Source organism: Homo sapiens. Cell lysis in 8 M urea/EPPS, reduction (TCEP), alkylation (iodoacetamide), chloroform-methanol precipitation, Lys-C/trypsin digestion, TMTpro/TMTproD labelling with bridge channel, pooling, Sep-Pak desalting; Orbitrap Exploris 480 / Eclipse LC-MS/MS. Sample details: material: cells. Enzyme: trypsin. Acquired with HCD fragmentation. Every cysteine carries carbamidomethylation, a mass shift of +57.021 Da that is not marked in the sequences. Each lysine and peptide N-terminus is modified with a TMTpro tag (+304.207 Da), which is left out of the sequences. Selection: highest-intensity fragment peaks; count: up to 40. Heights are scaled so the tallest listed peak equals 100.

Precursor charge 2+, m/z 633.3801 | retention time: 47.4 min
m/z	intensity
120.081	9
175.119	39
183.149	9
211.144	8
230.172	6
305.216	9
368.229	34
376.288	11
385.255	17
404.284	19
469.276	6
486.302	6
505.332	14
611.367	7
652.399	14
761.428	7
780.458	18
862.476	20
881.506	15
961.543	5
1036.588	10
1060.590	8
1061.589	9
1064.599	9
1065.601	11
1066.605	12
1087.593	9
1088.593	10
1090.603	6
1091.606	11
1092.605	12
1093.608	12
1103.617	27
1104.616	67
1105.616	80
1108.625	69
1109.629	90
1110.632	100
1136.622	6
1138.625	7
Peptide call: VTFQTPLR
Match confidence: 99%
Formula: C52[13C]7H97N13[15N]2O15; Theoretical neutral mass: 1264.7464 Da; Intensity explained: 28%; Bond coverage: 6 of 7; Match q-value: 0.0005; Protein match: Transforming acidic coiled-coil-containing protein 3 (TACC3, Q9Y6A5); Taxon: Homo sapiens; Precursor neutral mass: 1264.746 Da
Ion assignments:
mz,ion
175.119,y1
368.229,y3-NH3
862.476,y7
404.284,b1
780.458,b4
385.255,y3
881.506,b5
505.332,b2
652.399,b3
376.288,a1
120.081,Imm-F
305.216,intact tag
761.428,y6
469.276,y4-NH3
486.302,y4